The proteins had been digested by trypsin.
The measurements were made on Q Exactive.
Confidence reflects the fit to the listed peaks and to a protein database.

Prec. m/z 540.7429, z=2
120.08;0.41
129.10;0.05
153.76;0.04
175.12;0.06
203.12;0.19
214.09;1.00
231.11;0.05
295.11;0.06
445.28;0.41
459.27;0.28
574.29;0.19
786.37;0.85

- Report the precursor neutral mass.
  1079.471 Da, i.e. (m/z − 1.00728) × 2.

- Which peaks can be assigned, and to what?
  y1 +R (175.12), y4 +GVQ (459.27), y5 +D (574.29), y7 +PD (786.37), b2 +FM[+15.9949] (295.11), b2-CH4SO (231.11), immonium F (120.08)

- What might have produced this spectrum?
  FM[+15.9949]PDDGVQR, 99%

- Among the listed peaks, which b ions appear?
  b2.

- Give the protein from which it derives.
  Glutamate carboxypeptidase Tre2, putative (AFUA_3G10650, Q4WXT7, Aspergillus fumigatus), residues 389 to 397.